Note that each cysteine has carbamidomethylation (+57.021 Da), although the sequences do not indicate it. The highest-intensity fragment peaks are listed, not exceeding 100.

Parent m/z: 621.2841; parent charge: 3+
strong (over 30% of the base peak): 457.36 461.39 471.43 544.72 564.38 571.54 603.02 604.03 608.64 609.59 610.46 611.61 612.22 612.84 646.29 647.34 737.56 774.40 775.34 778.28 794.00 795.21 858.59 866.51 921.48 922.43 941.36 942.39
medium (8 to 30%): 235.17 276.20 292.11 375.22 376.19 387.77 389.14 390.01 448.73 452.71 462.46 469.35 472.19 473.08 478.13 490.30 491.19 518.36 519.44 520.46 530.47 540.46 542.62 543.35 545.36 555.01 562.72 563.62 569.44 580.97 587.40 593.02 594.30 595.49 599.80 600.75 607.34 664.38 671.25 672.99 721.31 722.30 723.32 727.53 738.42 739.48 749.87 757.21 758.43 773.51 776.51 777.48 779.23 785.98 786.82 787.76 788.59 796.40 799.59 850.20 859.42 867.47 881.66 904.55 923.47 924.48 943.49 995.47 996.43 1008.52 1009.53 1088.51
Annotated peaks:
mz,ion
461.39,y7++
774.40,y6
941.36,b7
921.48,y7
942.39,b7 iso1
646.29,y5
778.28,b6
922.43,y7 iso1
471.43,b7++
794.00,b12++
571.54,y9++
608.64,b9++
858.59,b13++
737.56,b11++
775.34,y6 iso1
544.72,b8++
647.34,y5 iso1
672.99,b10++
721.31,b5
785.98,y12++
518.36,y4
779.23,b6 iso1
478.13,b3
276.20,y2
389.14,y3
1088.51,b8
292.11,b2
722.30,b5 iso1
Interpretation: YQWDQGYFQQEIEK
Certainty: confident, 99%
Elemental formula: C86H116N20O27
Calculated monoisotopic mass: 1860.8319 Da
Bond coverage: 11 of 13
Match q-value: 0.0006
Measured neutral mass: 1860.830 Da

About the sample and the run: Sample species: Ceratopteris richardii. Digestion was done with trypsin. Note that the instrument was Orbitrap Fusion. The fragment scans are low resolution (about ±0.5 m/z).